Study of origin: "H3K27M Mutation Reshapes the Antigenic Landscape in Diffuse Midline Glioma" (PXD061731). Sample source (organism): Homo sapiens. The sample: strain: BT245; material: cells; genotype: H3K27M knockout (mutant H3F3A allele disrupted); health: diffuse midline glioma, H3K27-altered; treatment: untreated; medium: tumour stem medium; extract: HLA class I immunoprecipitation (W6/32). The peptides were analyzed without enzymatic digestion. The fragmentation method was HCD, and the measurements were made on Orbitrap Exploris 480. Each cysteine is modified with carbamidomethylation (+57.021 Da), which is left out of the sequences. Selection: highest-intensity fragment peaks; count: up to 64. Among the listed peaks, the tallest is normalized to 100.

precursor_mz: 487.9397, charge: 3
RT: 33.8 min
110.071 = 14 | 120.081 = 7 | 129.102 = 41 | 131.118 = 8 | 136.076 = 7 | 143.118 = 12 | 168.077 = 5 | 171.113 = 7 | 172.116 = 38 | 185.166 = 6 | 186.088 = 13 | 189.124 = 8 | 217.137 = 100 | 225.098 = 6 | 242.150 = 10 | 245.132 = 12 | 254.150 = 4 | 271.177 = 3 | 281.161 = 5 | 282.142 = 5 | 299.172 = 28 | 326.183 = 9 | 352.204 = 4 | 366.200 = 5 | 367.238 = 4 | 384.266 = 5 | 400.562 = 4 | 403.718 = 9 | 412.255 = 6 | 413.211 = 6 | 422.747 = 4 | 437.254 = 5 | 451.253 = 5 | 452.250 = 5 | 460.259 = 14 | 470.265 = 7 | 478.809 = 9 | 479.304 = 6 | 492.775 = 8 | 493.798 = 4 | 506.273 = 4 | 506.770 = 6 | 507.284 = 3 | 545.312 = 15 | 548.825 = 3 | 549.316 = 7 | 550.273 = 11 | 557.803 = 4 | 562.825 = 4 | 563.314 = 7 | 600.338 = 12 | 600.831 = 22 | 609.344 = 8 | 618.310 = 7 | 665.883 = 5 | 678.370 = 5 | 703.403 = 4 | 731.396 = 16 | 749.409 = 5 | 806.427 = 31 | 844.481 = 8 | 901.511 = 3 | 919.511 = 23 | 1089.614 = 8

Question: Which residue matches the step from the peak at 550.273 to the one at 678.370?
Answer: The spacing comes out at 128.097. That corresponds to lysine (K), residue mass 128.095.

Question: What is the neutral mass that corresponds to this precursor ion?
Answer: It is 1460.797 Da, since (m/z − 1.00728) × 3 gives that value.

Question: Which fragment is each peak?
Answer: imm. H (110.071); y2-H2O (171.113); QG internal (186.088); y2 (189.124); a2 (217.137); HS internal (225.098); LQ internal (242.150); b2 (245.132); LQG internal (299.172); y3 (326.183); y7-H2O^2+ (366.200); y8^2+ (403.718); LQGI internal (412.255); y4 (413.211); y9-H2O^2+ (451.253); y9^2+ (460.259); y11^2+ (545.312); y5 (550.273); y12-H2O^2+ (600.338); y12-NH3^2+ (600.831); y12^2+ (609.344); y13^2+ (665.883); y6 (678.370); y7-H2O (731.396); y7 (749.409); y8 (806.427); y9 (919.511); y11 (1089.614)

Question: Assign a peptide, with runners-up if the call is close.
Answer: MLQGIIGAKHSHLG [99%]

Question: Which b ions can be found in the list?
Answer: b2.

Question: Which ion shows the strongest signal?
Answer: The ion a2 accounts for m/z 217.137: the first 2 residues (ML), charge 1+, minus CO.